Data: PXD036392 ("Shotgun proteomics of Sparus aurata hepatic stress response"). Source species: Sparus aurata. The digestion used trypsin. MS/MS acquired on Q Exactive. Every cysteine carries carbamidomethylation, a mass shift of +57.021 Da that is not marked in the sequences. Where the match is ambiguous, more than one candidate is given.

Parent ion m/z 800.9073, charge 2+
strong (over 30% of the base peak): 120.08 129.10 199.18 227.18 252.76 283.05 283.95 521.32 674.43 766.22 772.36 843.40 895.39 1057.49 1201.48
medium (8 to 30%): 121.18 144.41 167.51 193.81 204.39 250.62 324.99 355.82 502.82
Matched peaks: {"y6": 772.36, "y7 +A": 843.40, "y9 +DV": 1057.49, "b2 +II": 227.18, "a2": 199.18, "F immonium": 120.08}
First choice: IIIGM(ox)DVAASEFYR [good]
Modifications: oxidation on M5
Theoretical neutral mass: 1599.7967 Da
Precursor mass error: +2.1 ppm
Bonds covered: 4 of 13
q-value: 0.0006
Protein match: Beta-enolase (ENO3, A0A671TZ14)
Protein positions: 147-160
Organism: Sparus aurata
Measured neutral mass: 1599.800 Da
Stretches of unproven order: I3-M5, D6-V7, A9-R14